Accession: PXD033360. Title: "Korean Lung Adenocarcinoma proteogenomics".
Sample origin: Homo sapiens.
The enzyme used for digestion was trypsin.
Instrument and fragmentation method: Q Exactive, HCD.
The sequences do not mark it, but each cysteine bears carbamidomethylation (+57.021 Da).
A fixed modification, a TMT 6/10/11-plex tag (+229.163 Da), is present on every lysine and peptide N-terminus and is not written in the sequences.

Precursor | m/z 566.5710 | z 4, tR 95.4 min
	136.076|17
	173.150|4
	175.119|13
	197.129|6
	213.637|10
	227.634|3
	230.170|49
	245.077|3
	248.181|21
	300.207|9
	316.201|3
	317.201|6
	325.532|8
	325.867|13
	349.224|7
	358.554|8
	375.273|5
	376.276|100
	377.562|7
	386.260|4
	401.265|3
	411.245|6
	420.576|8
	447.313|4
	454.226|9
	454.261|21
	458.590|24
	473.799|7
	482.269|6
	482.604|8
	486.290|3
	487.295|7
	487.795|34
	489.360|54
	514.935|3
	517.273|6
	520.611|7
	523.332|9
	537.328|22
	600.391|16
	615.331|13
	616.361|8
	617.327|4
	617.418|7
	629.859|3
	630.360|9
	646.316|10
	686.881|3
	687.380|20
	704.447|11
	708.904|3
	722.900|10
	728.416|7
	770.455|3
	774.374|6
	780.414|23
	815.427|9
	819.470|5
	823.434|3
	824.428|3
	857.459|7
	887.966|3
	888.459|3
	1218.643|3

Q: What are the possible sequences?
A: SHYKVGENADSQIK, 0.99

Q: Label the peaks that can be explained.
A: imm(Y) 136.076 | b2++ 227.634 | tag ion 230.170 | b1 317.201 | b4+++ 325.532 | b5+++ 358.554 | y1 376.276 | b6+++ 377.562 | b7+++ 420.576 | b2 454.261 | b8+++ 458.590 | b9+++ 482.269 | b9+++ isotope 482.604 | b4++ 487.795 | y2 489.360 | b10+++ 520.611 | b5++ 537.328 | y3-NH3 600.391 | b3 617.327 | y3 617.418 | b7++ 630.360 | b8++ 687.380 | y4 704.447 | b9++ 722.900 | b10++ 780.414 | y5 819.470 | b12++ 887.966

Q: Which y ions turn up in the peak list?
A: y1, y2, y3, y4 and y5.

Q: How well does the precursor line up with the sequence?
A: Since the calculated m/z is 566.5717, the error works out to -1.2 ppm.